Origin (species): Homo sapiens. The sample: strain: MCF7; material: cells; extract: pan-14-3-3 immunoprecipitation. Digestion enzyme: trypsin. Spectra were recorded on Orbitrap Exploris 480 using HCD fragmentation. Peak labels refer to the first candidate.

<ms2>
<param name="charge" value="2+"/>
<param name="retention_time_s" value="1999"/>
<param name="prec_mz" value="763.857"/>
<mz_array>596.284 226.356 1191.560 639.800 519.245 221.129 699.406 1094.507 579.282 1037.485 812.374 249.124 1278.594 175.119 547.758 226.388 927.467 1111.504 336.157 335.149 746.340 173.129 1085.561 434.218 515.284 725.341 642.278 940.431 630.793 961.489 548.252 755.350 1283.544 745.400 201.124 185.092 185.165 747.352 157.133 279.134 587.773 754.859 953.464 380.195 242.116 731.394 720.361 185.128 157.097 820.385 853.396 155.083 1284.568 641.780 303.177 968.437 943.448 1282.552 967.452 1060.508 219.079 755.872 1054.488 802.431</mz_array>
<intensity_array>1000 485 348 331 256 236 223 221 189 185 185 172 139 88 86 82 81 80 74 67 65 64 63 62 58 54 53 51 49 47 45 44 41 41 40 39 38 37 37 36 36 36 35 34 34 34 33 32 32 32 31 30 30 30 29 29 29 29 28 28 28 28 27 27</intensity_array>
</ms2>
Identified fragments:
175.119,y1 +R
335.149,y2 +C(cam)
434.218,y3 +V
725.341,y5 +QY
812.374,y6 +S
940.431,y7 +Q
1037.485,y8 +P
519.245,y8++
1094.507,y9 +G
547.758,y9++
1191.560,y10 +P
596.284,y10++
1278.594,y11 +S
639.800,y11++
249.124,b2 +TF
336.157,b3 +S
587.773,y10-NH3++
630.793,y11-H2O++
221.129,a2
754.859,precursor-H2O++
755.350,precursor-NH3++
155.083,internal-PG
157.097,internal-SP-CO
185.092,internal-SP
242.116,internal-SPG
380.195,internal-PGPQ
Matches:
1. TFSPGPQSQYVC(cam)R: confident
Chemical formula: C66H99N19O21S; Calculated monoisotopic mass: 1525.6984 Da; Share of listed intensity explained: 62%; Residues the ladder does not order: T1-F2, Q9-Y10